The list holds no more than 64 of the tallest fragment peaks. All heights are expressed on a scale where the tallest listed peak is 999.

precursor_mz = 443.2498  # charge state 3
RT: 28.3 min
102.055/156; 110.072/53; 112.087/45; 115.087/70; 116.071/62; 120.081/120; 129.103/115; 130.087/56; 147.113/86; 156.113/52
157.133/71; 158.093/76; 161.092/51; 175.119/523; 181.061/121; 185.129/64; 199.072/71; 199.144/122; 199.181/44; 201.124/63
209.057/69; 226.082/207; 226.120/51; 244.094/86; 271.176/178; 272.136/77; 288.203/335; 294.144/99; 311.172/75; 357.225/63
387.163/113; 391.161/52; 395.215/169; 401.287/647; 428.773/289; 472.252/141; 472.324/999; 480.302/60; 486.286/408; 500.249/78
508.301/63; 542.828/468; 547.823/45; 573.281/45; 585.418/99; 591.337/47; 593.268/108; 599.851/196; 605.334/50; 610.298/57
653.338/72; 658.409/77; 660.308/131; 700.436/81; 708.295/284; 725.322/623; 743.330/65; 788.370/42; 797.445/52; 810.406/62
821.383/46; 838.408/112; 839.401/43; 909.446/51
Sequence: ENLDRDIALLR [confident, 99%]
Bond coverage: 10 of 10; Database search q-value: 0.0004; Precursor neutral mass: 1326.728 Da; Stretches of unproven order: none
Annotation:
102.055 → a_1
112.087 → imm(R-17)
157.133 → internal IA-28
158.093 → y_1-17
175.119 → y_1
185.129 → internal IA
226.082 → b_2-18
244.094 → b_2
271.176 → y_2-17
272.136 → internal DR
288.203 → y_2
387.163 → internal DRD
401.287 → y_3
428.773 → y_7^2+
472.324 → y_4
486.286 → y_8^2+
500.249 → internal LDRD
542.828 → y_9^2+
591.337 → y_10-17^2+
599.851 → y_10^2+
610.298 → b_5-18
700.436 → y_6
725.322 → b_6-18
743.330 → b_6
838.408 → b_7-18
909.446 → b_8-18

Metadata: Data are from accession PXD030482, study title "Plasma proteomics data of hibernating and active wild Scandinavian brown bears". Species of origin: Ursus arctos arctos. Peptides were generated by digestion with trypsin. Data were collected with HCD fragmentation on Q Exactive HF.